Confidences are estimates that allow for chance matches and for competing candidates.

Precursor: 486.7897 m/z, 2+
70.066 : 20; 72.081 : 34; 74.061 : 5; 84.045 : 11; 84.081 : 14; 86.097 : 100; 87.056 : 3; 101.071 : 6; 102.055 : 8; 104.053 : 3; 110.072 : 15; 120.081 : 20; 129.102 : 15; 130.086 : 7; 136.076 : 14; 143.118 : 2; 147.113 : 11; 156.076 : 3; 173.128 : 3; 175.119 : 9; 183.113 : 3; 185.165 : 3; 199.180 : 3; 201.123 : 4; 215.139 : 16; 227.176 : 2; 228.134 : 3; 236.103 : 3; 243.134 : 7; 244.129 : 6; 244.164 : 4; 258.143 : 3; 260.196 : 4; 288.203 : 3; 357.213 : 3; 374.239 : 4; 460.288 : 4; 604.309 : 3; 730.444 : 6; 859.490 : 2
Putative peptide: IESGVINLK [99%]
Chemical formula: C43H77N11O14
Precursor error: -0.3 ppm
Share of listed intensity explained: 66%
Backbone bonds with an ion: 6 of 8
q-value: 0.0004
Protein's organism: Homo sapiens
Order taken from the database: S3-V5
Ions assigned: 72.081 is imm(V) | 84.045 is imm(E-H2O) | 84.081 is imm(K-NH3) | 86.097 is imm(L/I) | 87.056 is imm(N) | 102.055 is imm(E) | 129.102 is y_1-H2O | 130.086 is y_1-NH3 | 147.113 is y_1 | 215.139 is a_2 | 228.134 is int IN | 243.134 is b_2 | 244.129 is int SGV | 244.164 is y_4²⁺ | 260.196 is y_2 | 357.213 is y_3-NH3 | 374.239 is y_3 | 730.444 is y_7 | 859.490 is y_8

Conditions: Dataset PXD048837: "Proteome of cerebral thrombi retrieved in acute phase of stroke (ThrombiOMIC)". The sample under study is from Homo sapiens. The proteins were cleaved with trypsin. Fragmentation: HCD; instrument: Q Exactive.